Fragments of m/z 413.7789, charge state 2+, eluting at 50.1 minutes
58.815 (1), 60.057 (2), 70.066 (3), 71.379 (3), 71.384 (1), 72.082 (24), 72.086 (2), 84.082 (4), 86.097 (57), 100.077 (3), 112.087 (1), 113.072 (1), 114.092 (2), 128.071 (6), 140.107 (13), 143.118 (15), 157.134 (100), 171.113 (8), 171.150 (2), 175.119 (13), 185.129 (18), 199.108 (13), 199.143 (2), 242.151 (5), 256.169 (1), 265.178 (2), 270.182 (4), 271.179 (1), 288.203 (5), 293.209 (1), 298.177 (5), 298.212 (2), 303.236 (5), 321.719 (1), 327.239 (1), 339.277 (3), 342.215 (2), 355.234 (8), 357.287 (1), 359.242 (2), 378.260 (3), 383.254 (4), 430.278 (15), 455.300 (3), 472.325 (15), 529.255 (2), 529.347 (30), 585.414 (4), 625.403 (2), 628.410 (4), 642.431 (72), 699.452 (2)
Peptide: ALGILK(+56.03)R (prob. 85%)
PTMs: propionylation on K6 | Monoisotopic mass: 825.5436 Da | Bonds covered: 6 of 6 | Protein match: ATP-dependent DNA helicase Q1 (RECQL, P46063) | Protein's organism: Homo sapiens | Precursor neutral mass: 825.543 Da | Residues whose order the peaks leave open: none
Interpreted peaks:
| m/z | ion |
|---|---|
| 86.097 | immonium L/I |
| 112.087 | immonium R-NH3 |
| 143.118 | int(LG-CO) |
| 157.134 | a2 |
| 171.113 | int(LG) |
| 175.119 | y1 |
| 185.129 | b2 |
| 242.151 | b3 |
| 293.209 | y4(2+) |
| 298.212 | int(LK(+56.03)) |
| 321.719 | y5(2+) |
| 327.239 | a4 |
| 342.215 | y2-NH3 |
| 355.234 | b4 |
| 359.242 | y2 |
| 378.260 | y6(2+) |
| 455.300 | y3-NH3 |
| 472.325 | y3 |
| 585.414 | y4 |
| 625.403 | y5-NH3 |
| 642.431 | y5 |

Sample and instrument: Source species: Homo sapiens. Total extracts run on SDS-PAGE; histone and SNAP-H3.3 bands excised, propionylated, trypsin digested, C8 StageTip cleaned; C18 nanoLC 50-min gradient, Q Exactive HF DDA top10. Proteins were subjected to digestion with trypsin. The instrument in this experiment was Q Exactive HF; ions were fragmented by HCD.